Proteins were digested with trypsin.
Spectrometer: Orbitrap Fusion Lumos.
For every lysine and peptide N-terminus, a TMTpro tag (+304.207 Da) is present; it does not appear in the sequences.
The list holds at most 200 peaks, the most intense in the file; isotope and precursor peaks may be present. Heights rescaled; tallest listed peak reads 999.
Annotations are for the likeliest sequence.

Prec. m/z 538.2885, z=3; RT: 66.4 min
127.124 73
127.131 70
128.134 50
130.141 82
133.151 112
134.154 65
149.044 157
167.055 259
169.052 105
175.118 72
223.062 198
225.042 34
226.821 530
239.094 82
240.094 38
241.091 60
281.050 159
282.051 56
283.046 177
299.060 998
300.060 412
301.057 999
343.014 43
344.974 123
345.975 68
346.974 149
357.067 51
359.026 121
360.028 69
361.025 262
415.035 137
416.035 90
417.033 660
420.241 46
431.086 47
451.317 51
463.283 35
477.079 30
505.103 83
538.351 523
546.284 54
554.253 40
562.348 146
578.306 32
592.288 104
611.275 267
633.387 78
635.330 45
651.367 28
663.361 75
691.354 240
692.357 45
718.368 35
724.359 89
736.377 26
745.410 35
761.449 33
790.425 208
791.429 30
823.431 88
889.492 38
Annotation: 175.118 -> y1+; 554.253 -> y4+; 611.275 -> y5+; 724.359 -> y6+; 823.431 -> y7+; 420.241 -> b1+; 592.288 -> b3+; 691.354 -> b4+; 790.425 -> b5+; 889.492 -> b6+; 663.361 -> a4+; 127.124 -> tag reporter; 127.131 -> tag reporter; 128.134 -> tag reporter; 130.141 -> tag reporter; 133.151 -> tag reporter; 134.154 -> tag reporter; 692.357 -> b4+ isotope; 791.429 -> b5+ isotope
Putative IDs: {"DGS(+27.99)VVVLGYTDR": 0.85, "other": 0.15}
Mods: formylation on S3
Molecular formula: C64[13C]7H114N16[15N]2O24
Intensity explained: 20%
Bonds covered: 8 of 11
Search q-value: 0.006
Observed mass: 1611.844 Da